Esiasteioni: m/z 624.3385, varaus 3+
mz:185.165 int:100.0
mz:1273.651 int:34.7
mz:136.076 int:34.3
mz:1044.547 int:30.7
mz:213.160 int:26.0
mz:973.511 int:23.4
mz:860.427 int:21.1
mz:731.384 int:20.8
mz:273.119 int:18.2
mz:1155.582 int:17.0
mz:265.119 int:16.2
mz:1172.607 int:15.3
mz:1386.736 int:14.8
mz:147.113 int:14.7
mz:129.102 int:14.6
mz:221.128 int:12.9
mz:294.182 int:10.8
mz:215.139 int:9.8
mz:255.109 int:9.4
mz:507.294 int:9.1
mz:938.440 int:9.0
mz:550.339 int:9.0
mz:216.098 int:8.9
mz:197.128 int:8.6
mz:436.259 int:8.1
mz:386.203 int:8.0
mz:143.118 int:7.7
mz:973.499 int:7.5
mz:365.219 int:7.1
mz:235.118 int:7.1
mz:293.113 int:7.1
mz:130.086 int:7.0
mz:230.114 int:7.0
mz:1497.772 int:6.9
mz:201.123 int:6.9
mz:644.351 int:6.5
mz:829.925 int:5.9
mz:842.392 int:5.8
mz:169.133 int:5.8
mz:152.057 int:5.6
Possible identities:
#1 LVGSQLTQALESHAAAFK | very strong
Modifications: none | Molecular formula: C83H135N23O26 | Error: -0.6 ppm | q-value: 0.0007 | Source protein: Mannosyl-oligosaccharide glucosidase (Mogs, Q80UM7) | Precursor neutral mass: 1869.994 Da
Identified fragments: 129.102 [y1-H2O+] | 130.086 [y1-NH3+] | 147.113 [y1+] | 185.165 [a2+] | 197.128 [int LT-H2O] | 213.160 [b2+] | 215.139 [int LT] | 216.098 [int SQ] | 230.114 [int TQ] | 255.109 [int GSQ-H2O] | 273.119 [int GSQ] | 294.182 [y2+] | 365.219 [y3+] | 386.203 [int GSQL] | 436.259 [y4+] | 507.294 [y5+] | 644.351 [y6+] | 731.384 [y7+] | 829.925 [y16++] | 860.427 [y8+] | 973.511 [y9+] | 1044.547 [y10+] | 1155.582 [y11-NH3+] | 1172.607 [y11+] | 1273.651 [y12+] | 1386.736 [y13+] | 1497.772 [y14-NH3+]

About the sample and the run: The sample was obtained from Mus musculus. Experimental condition: strain: NOD; material: pancreatic islets. Proteins were cut into peptides with trypsin. Instrument of acquisition: timsTOF. Fragment m/z values are singly charged equivalents where a charge could be assigned, and as recorded otherwise.